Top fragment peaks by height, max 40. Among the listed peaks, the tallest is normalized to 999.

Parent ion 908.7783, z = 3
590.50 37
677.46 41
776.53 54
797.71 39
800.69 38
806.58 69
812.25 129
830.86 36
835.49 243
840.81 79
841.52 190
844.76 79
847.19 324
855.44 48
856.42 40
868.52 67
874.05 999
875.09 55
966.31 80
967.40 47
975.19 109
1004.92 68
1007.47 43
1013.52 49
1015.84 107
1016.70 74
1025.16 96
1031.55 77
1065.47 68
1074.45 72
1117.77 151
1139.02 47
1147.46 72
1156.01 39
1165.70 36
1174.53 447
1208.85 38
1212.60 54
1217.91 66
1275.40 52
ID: DAPMYVVGVNEEKFNPSEKVISNAS [0.90]
Formula: C119H186N30O41S
Backbone bonds with an ion: 7 of 24
Source protein: Glyceraldehyde-3-phosphate dehydrogenase 1 (tdh1, P78958)
Observed mass: 2723.313 Da
Specificity: one end was not made by the enzyme
Residues whose order the peaks leave open: D1-V7, G8-N15, P16-K19, N23-A24
Explained peaks: 590.50: y6, 776.53: b7, 812.25: b22³⁺, 874.05: b24³⁺, 975.19: y18²⁺, 1013.52: y10-H2O, 1015.84: y19-H2O²⁺ or y19-NH3²⁺, 1031.55: y10, 1117.77: b20²⁺, 1174.53: b21²⁺, 1217.91: b22²⁺

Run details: Sample organism: Schizosaccharomyces pombe OY26. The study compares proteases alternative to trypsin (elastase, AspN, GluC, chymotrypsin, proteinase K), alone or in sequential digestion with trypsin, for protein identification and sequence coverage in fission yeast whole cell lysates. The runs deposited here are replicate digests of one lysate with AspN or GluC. The sample was digested using Asp-N. MS2 spectra: CID, acquired on LTQ Orbitrap Elite. Fragment m/z values are accurate only to about 0.5.